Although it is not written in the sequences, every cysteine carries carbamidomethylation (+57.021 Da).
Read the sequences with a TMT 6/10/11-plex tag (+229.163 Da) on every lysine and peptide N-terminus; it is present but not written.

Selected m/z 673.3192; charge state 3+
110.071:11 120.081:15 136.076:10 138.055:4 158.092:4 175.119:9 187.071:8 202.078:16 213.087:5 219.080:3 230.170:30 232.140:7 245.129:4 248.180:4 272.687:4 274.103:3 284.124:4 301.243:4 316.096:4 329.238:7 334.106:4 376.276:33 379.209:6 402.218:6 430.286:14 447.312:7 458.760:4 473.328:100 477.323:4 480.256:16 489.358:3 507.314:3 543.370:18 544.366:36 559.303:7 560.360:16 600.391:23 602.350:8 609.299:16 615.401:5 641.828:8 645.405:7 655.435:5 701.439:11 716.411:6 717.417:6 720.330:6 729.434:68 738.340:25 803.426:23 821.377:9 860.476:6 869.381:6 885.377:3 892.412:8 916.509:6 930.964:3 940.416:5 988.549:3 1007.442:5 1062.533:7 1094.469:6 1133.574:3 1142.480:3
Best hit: VTLGEMSDAM(+15.99)EETFGR - 0.70; VTLGEM(+15.99)SDAMEETFGR - 0.25
Positional isomers that this scan does not fully resolve.
Neutral mass: 2016.936 Da
Fragment annotation, assuming the first: 120.081 F immonium, 158.092 y1-NH3, 175.119 y1, 230.170 tag ion, 232.140 y2, 274.103 internal-SDA, 301.243 a1, 316.096 internal-MSD-H2O, 329.238 b1, 334.106 internal-MSD, 379.209 y3, 430.286 b2, 480.256 y4, 543.370 b3, 600.391 b4, 609.299 y5, 701.439 a5, 720.330 y6-H2O, 729.434 b5, 738.340 y6, 821.377 y7-CH4SO, 860.476 b6, 885.377 y7, 892.412 y8-CH4SO, 1007.442 y9-CH4SO, 1062.533 b8, 1094.469 y10-CH4SO, 1133.574 b9
Probable co-eluting peptide: GNSALMIAETANAPAK (3+, m/z 673.04): 376.276 y1, 447.312 y2, 544.366 y3, 559.303 b4, 615.401 y4, 803.426 b6, 916.509 b7

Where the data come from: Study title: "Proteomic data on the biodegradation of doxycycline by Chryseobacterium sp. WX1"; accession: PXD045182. Sample organism: Chryseobacterium sp. P567. The protease used was trypsin. The instrument was Orbitrap Exploris 480, and the fragmentation method was HCD.